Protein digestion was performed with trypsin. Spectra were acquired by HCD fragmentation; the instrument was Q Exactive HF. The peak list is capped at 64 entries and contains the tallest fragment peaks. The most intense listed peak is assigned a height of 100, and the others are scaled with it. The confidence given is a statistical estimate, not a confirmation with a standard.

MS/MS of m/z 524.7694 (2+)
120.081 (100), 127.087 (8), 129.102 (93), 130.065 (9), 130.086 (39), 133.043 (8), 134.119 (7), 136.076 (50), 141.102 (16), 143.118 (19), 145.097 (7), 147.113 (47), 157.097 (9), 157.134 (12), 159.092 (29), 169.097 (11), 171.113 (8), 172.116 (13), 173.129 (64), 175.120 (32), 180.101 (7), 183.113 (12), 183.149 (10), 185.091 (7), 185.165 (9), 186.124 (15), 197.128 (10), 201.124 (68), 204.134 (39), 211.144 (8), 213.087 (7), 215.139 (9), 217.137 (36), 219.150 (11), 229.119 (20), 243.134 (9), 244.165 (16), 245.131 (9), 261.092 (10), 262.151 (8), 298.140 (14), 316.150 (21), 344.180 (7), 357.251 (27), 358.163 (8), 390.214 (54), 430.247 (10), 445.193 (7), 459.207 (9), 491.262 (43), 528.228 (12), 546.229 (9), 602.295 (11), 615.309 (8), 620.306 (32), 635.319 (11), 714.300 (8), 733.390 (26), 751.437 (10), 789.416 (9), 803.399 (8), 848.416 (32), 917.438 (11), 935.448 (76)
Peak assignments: 147.113 y_1 +K; 204.134 y_2 +G; 390.214 y_3 +W; 491.262 y_4 +T; 620.306 y_5 +E; 733.390 y_6 +I; 848.416 y_7 +D; 935.448 y_8 +S; 201.124 b_2 +IS; 316.150 b_3 +D; 129.102 y_1-H2O; 130.086 y_1-NH3; 186.124 y_2-H2O; 602.295 y_5-H2O; 917.438 y_8-H2O; 183.113 b_2-H2O; 298.140 b_3-H2O; 173.129 a_2; 215.139 int IE-CO; 229.119 int DI; 243.134 int IE; 344.180 int IET; 358.163 int DIE; 445.193 int SDIE; 459.207 int DIET; 159.092 imm(W)
Assignment: ISDIETWGK (prob. 99%)
PTMs: none
Elemental formula: C47H73N11O16
Precursor error: +0.5 ppm
Explained intensity: 58%
Backbone bonds with an ion: 8 of 8